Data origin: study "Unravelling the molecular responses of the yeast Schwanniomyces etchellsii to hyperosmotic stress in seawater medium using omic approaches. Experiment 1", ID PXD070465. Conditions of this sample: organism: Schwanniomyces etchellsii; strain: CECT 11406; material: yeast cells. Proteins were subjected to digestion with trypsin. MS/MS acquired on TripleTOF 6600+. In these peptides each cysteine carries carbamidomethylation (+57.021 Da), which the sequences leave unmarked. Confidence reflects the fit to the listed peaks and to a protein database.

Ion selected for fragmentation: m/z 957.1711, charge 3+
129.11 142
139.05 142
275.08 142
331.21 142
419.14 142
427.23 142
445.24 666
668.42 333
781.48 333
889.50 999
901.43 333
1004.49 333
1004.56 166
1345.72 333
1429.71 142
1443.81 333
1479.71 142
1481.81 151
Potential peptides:
1. KLGQQLIDNCQQVLQVDPAFKDVGR | tentative, 60%
2. another sequence or form | tentative, 40%
Fragment annotation: 331.21 [y3+], 889.50 [y8+], 445.24 [y8++], 1443.81 [y13+], 668.42 [b6+], 781.48 [b7+]